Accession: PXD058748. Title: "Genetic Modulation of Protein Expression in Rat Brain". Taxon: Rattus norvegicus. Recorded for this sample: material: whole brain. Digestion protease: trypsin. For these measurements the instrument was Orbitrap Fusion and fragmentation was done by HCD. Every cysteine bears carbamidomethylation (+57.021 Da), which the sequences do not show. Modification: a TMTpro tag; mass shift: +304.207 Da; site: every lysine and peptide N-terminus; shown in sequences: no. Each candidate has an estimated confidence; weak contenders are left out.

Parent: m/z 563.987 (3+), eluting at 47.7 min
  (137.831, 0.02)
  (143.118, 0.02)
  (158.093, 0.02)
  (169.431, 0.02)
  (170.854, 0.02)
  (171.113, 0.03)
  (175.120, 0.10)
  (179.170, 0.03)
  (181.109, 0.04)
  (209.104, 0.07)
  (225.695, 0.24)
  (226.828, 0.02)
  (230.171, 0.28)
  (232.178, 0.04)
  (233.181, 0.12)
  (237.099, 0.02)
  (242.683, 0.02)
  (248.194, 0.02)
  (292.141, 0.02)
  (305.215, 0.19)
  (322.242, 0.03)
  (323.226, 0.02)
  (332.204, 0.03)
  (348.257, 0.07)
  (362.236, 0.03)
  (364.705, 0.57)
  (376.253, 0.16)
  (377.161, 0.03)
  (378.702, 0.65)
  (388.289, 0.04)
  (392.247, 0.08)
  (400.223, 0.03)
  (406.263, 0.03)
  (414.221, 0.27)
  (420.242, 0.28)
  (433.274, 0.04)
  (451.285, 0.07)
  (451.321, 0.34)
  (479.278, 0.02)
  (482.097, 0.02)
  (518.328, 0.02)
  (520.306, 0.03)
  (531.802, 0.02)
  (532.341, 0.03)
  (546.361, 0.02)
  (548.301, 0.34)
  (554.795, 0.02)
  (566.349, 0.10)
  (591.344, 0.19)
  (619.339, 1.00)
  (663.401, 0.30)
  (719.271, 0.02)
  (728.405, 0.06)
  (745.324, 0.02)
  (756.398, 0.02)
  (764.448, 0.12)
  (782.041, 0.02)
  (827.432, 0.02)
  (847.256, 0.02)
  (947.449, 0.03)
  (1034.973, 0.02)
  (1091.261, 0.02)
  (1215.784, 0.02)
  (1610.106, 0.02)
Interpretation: DQAHAVTPDK, confident
PTMs: only the fixed ones; Formula: C61[13C]14H122N16[15N]4O23; Matched intensity: 63%; Bond coverage: 9 of 9; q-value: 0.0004; Protein: BICRA like chromatin remodeling complex associated protein (Bicral, A0ABK0L4W7); Position in protein: 748-757; Neutral mass: 1688.939 Da; Residues the ladder does not order: none
Fragment assignments: 143.118 = AV-CO internal; 171.113 = AV internal; 181.109 = AH-CO internal; 209.104 = AH internal; 305.215 = intact tag; 332.204 = y3++; 378.702 = b4++; 392.247 = a1; 414.221 = b5++; 420.242 = b1; 451.321 = y1; 520.306 = a2; 548.301 = b2; 566.349 = y2; 591.344 = a3; 619.339 = b3; 663.401 = y3; 728.405 = a4; 756.398 = b4; 764.448 = y4; 827.432 = b5